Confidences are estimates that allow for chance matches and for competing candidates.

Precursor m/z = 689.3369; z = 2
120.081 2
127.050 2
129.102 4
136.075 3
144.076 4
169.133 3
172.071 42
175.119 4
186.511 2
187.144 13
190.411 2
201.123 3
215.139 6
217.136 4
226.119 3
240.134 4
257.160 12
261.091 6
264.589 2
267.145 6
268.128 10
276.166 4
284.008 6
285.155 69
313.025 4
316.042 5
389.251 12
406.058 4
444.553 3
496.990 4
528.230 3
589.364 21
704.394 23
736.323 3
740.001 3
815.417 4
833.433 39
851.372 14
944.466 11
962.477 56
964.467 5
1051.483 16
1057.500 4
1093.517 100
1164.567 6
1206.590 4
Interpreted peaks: 175.119 y1 +R, 276.166 y2 +T, 389.251 y3 +L, 589.364 y5 +TV, 704.394 y6 +D, 833.433 y7 +E, 962.477 y8 +E, 1093.517 y9 +M, 1206.590 y10 +L, 172.071 b2 +NG, 285.155 b3 +L, 815.417 y7-H2O, 944.466 y8-H2O, 267.145 b3-H2O, 268.128 b3-NH3, 144.076 a2, 257.160 a3, 187.144 internal LT-CO, 201.123 internal TV, 215.139 internal LT, 261.091 internal ME
Leading candidate: NGLMEEDTVLTR (99%)
Modified residues: none
Chemical formula: C56H96N16O22S
Theoretical neutral mass: 1376.6606 Da
Intensity explained: 80%
Protein match: BRCA1-A complex subunit RAP80 (UIMC1, Q96RL1)
Precursor neutral mass: 1376.659 Da
Residues the ladder does not order: N1-G2, T8-V9

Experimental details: Sample species: Homo sapiens. The technique used to fragment the peptides was HCD.